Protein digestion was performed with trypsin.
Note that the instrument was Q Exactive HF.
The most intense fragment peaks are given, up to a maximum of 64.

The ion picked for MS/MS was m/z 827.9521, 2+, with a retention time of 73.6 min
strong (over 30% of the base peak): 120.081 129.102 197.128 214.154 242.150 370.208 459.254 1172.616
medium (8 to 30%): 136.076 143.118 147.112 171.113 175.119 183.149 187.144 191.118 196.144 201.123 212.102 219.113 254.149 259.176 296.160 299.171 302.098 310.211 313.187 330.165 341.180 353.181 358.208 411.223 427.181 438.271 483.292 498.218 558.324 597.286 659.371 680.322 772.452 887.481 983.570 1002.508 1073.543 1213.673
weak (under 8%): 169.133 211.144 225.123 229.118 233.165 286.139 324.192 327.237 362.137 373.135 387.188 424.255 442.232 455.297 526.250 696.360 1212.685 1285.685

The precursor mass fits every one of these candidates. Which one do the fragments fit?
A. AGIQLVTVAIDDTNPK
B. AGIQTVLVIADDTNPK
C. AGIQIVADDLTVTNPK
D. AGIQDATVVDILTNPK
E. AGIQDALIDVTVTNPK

C

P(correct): 0.99
Fragment annotation:
mz,ion
129.102,y1-H2O
143.118,int. GI-CO
147.112,y1
171.113,int. GI
201.123,int. TV
212.102,int. NP
214.154,a3
229.118,int. DL
242.150,b3
286.139,int. VAD
299.171,int. GIQ
302.098,int. ADD
330.165,int. DLT
341.180,y3-NH3
353.181,b4-NH3
358.208,y3
370.208,b4
442.232,y4-NH3
455.297,a5
459.254,y4
483.292,b5
558.324,y5
659.371,y6
772.452,y7
887.481,y8
1002.508,y9
1073.543,y10
1172.616,y11
1285.685,y12